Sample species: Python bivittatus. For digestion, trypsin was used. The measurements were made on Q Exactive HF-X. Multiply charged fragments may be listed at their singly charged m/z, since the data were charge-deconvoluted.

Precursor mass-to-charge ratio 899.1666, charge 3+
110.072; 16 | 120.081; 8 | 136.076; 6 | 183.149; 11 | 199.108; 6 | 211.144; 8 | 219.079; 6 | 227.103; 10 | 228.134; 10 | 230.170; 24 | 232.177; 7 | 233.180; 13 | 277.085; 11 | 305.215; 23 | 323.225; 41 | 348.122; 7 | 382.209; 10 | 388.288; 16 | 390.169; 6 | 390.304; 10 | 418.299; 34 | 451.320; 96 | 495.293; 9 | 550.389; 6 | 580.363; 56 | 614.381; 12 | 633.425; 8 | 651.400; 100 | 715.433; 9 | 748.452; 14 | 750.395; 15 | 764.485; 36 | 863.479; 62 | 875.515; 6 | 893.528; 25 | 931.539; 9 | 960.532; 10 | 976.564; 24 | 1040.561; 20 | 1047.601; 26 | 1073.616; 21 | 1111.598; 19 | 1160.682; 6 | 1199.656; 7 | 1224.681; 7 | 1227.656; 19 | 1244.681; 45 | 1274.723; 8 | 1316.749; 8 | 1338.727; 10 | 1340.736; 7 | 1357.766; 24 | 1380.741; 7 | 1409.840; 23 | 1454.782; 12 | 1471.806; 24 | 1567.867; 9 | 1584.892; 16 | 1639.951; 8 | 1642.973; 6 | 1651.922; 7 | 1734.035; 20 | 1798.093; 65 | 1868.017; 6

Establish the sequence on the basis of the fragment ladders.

The neutral mass is 2694.478 Da for the 3+ precursor at m/z 899.1666.

y series (read from the C-terminus; start 19.018, water plus a proton):
y1 451.320: +432.302 = K(+304.21)
y2 580.363: +129.043 = E
y3 651.400: +71.037 = A
y4 764.485: +113.085 = L/I
y5 893.528: +129.043 = E
y6 1040.561: +147.033 = M(+15.99)
y7 1111.598: +71.037 = A
y8 1224.681: +113.083 = L/I
y9 1338.727: +114.046 = N
Gap between the last y ion and the whole peptide (MH+): 1356.76 = a gap (residues unknown)

b ladder, starting at 1.007 for a proton, read from the N-terminus:
b ion 633.425: +632.418 = a gap (residues unknown)
b ion 748.452: +115.027 = D
b ion 863.479: +115.027 = D
b ion 960.532: +97.053 = P
b ion 1073.616: +113.084 = L/I
b ion 1244.681: +171.065 = perhaps G + N (order unknown)
b ion 1357.766: +113.085 = L/I
b ion 1471.806: +114.040 = N
b ion 1584.892: +113.086 = L/I

The steps fix (632.418 Da)DDPL(171.065 Da)LNLAM(+15.99)ELAEK(+304.21), where a mass stands for residues that they leave open. Read L as L or I.

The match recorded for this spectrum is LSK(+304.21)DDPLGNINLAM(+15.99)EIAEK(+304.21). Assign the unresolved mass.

Gap 632.418 -> LSK(+304.21) (632.418)
Gap 171.065 -> GN (171.064)
Whole peptide: calculated 2694.476 Da, measured 2694.478.

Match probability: 0.99
Matched peaks:
internal-PL-CO 183.149
internal-PL 211.144
internal-AM(+15.99) 219.079
internal-NI 228.134
internal-M(+15.99)E 277.085
cleaved tag 305.215
internal-AM(+15.99)E 348.122
internal-PLGN 382.209
internal-M(+15.99)EI 390.169
y1+ 451.320
internal-PLGNI 495.293
y2+ 580.363
b3+ 633.425
y3+ 651.400
b4+ 748.452
internal-SK(+304.21)DD 750.395
y4+ 764.485
b5+ 863.479
y5-H2O+ 875.515
y5+ 893.528
b6+ 960.532
y6-CH4SO+ 976.564
y6+ 1040.561
y7-CH4SO+ 1047.601
b7+ 1073.616
y7+ 1111.598
y8-CH4SO+ 1160.682
y8+ 1224.681
b9-NH3+ 1227.656
b9+ 1244.681
y9-CH4SO+ 1274.723
y9+ 1338.727
b10-NH3+ 1340.736
b10+ 1357.766
b11-NH3+ 1454.782
b11+ 1471.806
b12-NH3+ 1567.867
b12+ 1584.892
b15-CH4SO+ 1868.017